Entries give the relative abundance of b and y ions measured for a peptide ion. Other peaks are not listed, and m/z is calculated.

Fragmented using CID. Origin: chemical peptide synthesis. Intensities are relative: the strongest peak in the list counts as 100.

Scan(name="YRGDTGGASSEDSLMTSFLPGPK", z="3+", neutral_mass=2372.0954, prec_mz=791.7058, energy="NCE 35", mz=[244.17, 256.17, 301.19, 320.17, 354.16, 373.22, 377.19, 398.24, 433.19, 476.71, 489.26, 511.32, 541.23, 589.32, 593.27, 598.74, 642.26, 646.83, 650.29, 658.39, 698.80, 707.31, 745.42, 764.32, 778.35, 798.38, 814.85, 833.90, 846.47, 858.36, 862.41, 865.38, 931.90, 941.45, 952.41, 977.51, 988.44, 1027.47, 1065.48, 1081.45, 1090.60, 1105.52, 1114.00, 1177.63, 1196.48, 1283.51, 1292.66, 1396.60, 1421.70, 1508.73, 1595.76], height=[5, 1, 6, 3, 1, 2, 1, 80, 4, 4, 7, 38, 7, 4, 3, 13, 31, 6, 4, 64, 81, 12, 56, 98, 25, 4, 32, 7, 71, 33, 6, 14, 41, 7, 52, 52, 100, 4, 10, 18, 10, 3, 3, 3, 7, 2, 2, 7, 1, 1, 1], assignment=["y2", "y5++", "y3", "b2", "b7++", "y7++", "b3", "y4", "b9++", "b10++", "y9++", "y5", "b11++", "y11++", "b5", "b12++", "b13++", "y12++", "b6", "y6", "b14++", "b7", "y7", "b15++", "b8", "y15++", "b16++", "y16++", "y8", "b17++", "y17++", "b9", "b18++", "y19++", "b10", "y9", "b19++", "y21++", "b21++", "b11", "y10", "y22++", "b22++", "y11", "b12", "b13", "y12", "b14", "y13", "y14", "y15"])

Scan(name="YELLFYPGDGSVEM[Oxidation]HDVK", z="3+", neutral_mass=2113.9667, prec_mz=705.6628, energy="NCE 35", mz=[246.18, 293.11, 323.15, 361.21, 406.20, 437.21, 480.73, 498.27, 509.24, 519.28, 566.75, 595.26, 643.79, 666.35, 725.32, 774.35, 798.85, 829.41, 855.40, 877.89, 911.94, 926.47, 935.40, 960.45, 976.46, 984.94, 1017.47, 1098.51, 1132.49, 1155.54, 1189.52, 1242.57, 1286.57, 1449.63, 1596.70], height=[1, 24, 1, 1, 22, 1, 1, 1, 2, 11, 1, 1, 20, 10, 47, 1, 100, 4, 56, 1, 98, 1, 3, 1, 4, 1, 1, 1, 1, 1, 1, 1, 1, 1, 1], assignment=["y2", "b2", "y5++", "y3", "b3", "y7++", "y8++", "y4", "y9++", "b4", "y10++", "y11++", "y12++", "b5", "y13++", "y6", "y14++", "b6", "y15++", "b15++", "y16++", "b7", "b16++", "y8", "y17++", "b17++", "y9", "b9", "y10", "b10", "y11", "b11", "y12", "y13", "y14"])

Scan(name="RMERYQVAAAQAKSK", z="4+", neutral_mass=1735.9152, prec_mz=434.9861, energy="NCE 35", mz=[147.11, 181.62, 187.78, 191.77, 209.10, 211.46, 217.14, 234.14, 235.14, 246.12, 281.17, 287.15, 288.15, 288.81, 291.84, 316.69, 321.83, 334.53, 345.51, 352.21, 362.24, 368.68, 369.19, 387.73, 388.88, 392.87, 417.19, 437.26, 440.92, 483.93, 501.29, 501.93, 517.76, 527.61, 553.28, 561.34, 573.29, 582.82, 588.80, 632.37, 652.83, 688.35, 703.41, 725.39, 736.36, 752.40, 774.45, 790.91, 864.41, 873.52, 963.48, 1034.52], height=[2, 1, 1, 1, 1, 1, 3, 14, 1, 1, 3, 6, 1, 1, 1, 7, 1, 1, 3, 3, 8, 3, 4, 3, 1, 2, 7, 1, 1, 1, 1, 2, 37, 5, 96, 15, 1, 1, 100, 6, 26, 14, 4, 1, 1, 1, 1, 1, 1, 1, 1, 1], assignment=["y1", "y3++", "y5+++", "b4+++", "b3++", "y6+++", "y4++", "y2", "y7+++", "b5+++", "y5++", "b4++", "b2", "b6+++", "y9+++", "y6++", "b7+++", "y10+++", "b8+++", "y7++", "y3", "b5++", "b9+++", "y8++", "y11+++", "b10+++", "b3", "y9++", "y12+++", "y13+++", "y10++", "b13+++", "b8++", "y14+++", "b9++", "y5", "b4", "y11++", "b10++", "y6", "b11++", "b12++", "y7", "y13++", "b5", "b13++", "y8", "y14++", "b6", "y9", "b7", "b8"])

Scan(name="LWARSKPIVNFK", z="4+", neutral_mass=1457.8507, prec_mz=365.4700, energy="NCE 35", mz=[147.11, 204.62, 248.15, 254.15, 264.16, 280.50, 282.51, 294.18, 300.17, 307.67, 318.20, 351.22, 359.22, 387.24, 389.23, 408.22, 420.25, 423.27, 438.26, 449.26, 466.78, 476.79, 507.29, 526.32, 527.31, 544.83, 580.35, 583.35, 614.34, 620.38, 673.39, 717.43, 742.44, 839.49], height=[1, 1, 1, 1, 1, 1, 1, 1, 4, 1, 1, 1, 5, 36, 1, 3, 1, 1, 1, 100, 1, 1, 2, 1, 1, 1, 1, 1, 1, 1, 1, 1, 1, 1], assignment=["y1", "y3++", "b6+++", "y4++", "b4++", "b7+++", "y7+++", "y2", "b2", "b5++", "b8+++", "b9+++", "y6++", "y10+++", "b10+++", "y3", "b7++", "y7++", "b11+++", "y11+++", "y8++", "b8++", "y4", "b9++", "b4", "y9++", "y10++", "b10++", "b5", "y5", "y11++", "y6", "b6", "b7"])